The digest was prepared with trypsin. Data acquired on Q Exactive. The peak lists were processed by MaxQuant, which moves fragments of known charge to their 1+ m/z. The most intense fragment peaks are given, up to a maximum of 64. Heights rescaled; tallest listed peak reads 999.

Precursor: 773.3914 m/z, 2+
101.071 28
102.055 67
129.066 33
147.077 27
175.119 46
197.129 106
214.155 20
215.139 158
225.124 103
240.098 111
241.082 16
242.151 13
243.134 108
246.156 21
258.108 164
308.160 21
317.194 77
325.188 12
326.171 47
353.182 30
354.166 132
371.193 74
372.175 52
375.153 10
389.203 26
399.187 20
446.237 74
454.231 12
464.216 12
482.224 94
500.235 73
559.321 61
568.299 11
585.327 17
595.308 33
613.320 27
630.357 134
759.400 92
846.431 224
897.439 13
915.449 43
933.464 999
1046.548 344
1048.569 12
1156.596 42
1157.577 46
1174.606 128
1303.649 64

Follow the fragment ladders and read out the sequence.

From precursor m/z 773.3914 and charge 2+, the neutral mass comes to 1544.768 Da.

From the C-terminus, the y series, with water plus one proton (19.018) as its origin:
y1 175.119: +156.101 = R
y2 246.156: +71.037 = A
y3 317.194: +71.038 = A
y4 446.237: +129.043 = E
y5 559.321: +113.084 = L/I
y6 630.357: +71.036 = A
y7 759.400: +129.043 = E
y8 846.431: +87.031 = S
y9 933.464: +87.033 = S
y10 1046.548: +113.084 = L/I
y11 1174.606: +128.058 = Q
y12 1303.649: +129.043 = E
Last y -> MH+ (whole peptide): 242.13 = a gap that fits E + L/I, or K + N (order open)

b ladder as read from the N-terminus, with a proton (1.007) as the base:
b2 243.134: +242.127 = a gap that fits E + L/I, or K + N (order open)
b3 372.175: +129.041 = E
b4 500.235: +128.060 = Q
b5 613.320: +113.085 = L/I

The steps fix (242.127 Da)EQLSSEALEAAR, where a mass stands for residues that they leave open. L = Leu or Ile.

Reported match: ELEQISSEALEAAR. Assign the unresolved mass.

The gap of 242.127 is EL, calculated 242.127.
The peptide's calculated mass is 1544.768 Da.

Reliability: very high
Peak identities:
933.46 → y9+
1046.55 → y10+
846.43 → y8+
258.11 → int(EQ)
215.14 → a2+
630.36 → y6+
354.17 → b3-H2O+
1174.61 → y11+
240.10 → int(EQ-H2O)
243.13 → b2+
225.12 → b2-H2O+
482.22 → b4-H2O+
759.40 → y7+
317.19 → y3+
446.24 → y4+
371.19 → int(LEQ)
500.24 → b4+
102.06 → a1+
1303.65 → y12+
559.32 → y5+
372.18 → b3+
1157.58 → y11-NH3+
175.12 → y1+
915.45 → y9-H2O+
1156.60 → y11-H2O+
595.31 → b5-H2O+
353.18 → int(LEQ-H2O)
101.07 → imm(Q)
613.32 → b5+
246.16 → y2+
214.16 → int(QI-CO)
585.33 → a5+
242.15 → int(QI)
375.15 → int(SSEA)